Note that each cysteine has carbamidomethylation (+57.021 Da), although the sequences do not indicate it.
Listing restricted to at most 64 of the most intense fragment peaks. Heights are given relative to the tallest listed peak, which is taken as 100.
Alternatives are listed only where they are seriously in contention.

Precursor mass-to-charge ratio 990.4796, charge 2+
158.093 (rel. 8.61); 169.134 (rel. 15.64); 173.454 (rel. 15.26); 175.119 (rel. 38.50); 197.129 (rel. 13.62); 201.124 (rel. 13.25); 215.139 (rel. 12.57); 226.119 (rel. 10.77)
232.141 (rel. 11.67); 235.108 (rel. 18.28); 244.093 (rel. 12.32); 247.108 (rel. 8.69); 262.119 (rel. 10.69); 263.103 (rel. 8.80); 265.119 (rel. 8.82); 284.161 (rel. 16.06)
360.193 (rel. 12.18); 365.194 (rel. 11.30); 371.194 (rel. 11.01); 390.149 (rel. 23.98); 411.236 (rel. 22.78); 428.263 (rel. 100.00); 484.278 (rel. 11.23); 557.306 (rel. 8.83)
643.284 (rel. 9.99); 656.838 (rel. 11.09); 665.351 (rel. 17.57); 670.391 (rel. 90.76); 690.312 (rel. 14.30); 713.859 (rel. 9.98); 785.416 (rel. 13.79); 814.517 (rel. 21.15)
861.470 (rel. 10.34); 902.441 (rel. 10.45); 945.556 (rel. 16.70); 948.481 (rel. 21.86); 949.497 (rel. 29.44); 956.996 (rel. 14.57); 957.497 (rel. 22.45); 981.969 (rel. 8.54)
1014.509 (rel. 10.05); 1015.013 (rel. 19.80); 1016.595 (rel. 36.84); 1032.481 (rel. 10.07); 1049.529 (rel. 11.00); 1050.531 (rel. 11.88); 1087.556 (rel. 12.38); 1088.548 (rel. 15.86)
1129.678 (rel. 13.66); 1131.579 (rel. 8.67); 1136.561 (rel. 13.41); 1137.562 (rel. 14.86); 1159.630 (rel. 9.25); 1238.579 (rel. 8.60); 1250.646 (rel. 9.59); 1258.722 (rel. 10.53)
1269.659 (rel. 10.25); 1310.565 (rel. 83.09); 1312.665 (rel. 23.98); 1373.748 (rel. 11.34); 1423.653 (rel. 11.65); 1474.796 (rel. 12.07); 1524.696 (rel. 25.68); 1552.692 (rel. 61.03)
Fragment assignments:
- 175.119: y1 +R
- 232.141: y2 +G
- 428.263: y4 +PV
- 557.306: y5 +E
- 670.391: y6 +L
- 785.416: y7 +D
- 948.481: y8 +Y
- 665.351: y11^2 +PQR
- 390.149: b3 +(-17.03)-QMF
- 1032.481: b8
- 1310.565: b10 +YD
- 1423.653: b11 +L
- 1552.692: b12 +E
- 158.093: y1-NH3
- 411.236: y4-NH3
- 1087.556: y9-NH3
- 1312.665: y11-NH3
- 656.838: y11-NH3^2
- 713.859: y12-NH3^2
- 1524.696: a12
- 981.969: precursor-NH3^2
- 169.134: PV-CO internal
- 197.129: PV internal
- 226.119: PQ internal
- 262.119: FN internal
Hits:
- (-17.03)-QMFFNPQRYDLEPVGR (99%)
PTMs: cyclisation to pyroglutamate on the N-terminus
Elemental formula: C90H130N24O25S
Backbone bonds with an ion: 9 of 15
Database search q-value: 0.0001
Precursor neutral mass: 1978.945 Da
Further peaks fit a co-eluting peptide: DFNETDEIAMGIEIVKR (2+, m/z 990.49): b2 263.103, y7 814.517, y8 945.556, y9 1016.595, y10 1129.678, y11 1258.722, y12 1373.748, y13 1474.796

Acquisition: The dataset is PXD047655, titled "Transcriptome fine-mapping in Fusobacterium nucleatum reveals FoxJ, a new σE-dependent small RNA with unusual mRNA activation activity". The origin of the sample is Fusobacterium nucleatum subsp. nucleatum ATCC 23726. Enzymatic digestion was performed using trypsin. Acquisition details: instrument Orbitrap Fusion, fragmentation HCD.